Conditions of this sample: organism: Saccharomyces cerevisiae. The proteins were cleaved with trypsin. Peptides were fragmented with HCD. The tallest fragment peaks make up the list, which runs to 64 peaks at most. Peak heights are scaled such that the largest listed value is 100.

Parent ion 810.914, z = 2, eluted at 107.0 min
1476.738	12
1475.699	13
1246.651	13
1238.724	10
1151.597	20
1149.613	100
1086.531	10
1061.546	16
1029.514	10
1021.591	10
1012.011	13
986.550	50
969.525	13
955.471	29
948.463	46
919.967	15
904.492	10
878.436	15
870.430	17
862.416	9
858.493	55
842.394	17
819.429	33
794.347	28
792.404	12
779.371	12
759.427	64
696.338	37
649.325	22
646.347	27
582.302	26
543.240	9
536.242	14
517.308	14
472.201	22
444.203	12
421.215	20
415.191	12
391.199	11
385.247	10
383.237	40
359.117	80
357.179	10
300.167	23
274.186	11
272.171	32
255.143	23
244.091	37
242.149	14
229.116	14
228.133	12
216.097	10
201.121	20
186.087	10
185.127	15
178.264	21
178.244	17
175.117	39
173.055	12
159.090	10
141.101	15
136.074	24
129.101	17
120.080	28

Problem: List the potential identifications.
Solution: DGADIYQVLEQTIR 0.99

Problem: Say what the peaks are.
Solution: {"y1": 175.117, "y4": 517.308, "y5": 646.347, "y6": 759.427, "y7": 858.493, "y8": 986.550, "y9": 1149.613, "b2": 173.055, "b3": 244.091, "b4": 359.117, "b5": 472.201, "y8-NH3": 969.525, "a3": 216.097, "a5": 444.203, "imm. Y": 136.074}

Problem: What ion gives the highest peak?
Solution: The annotation at m/z 1149.613 is y9, which stands for the last 9 residues (YQVLEQTIR), charge 1+.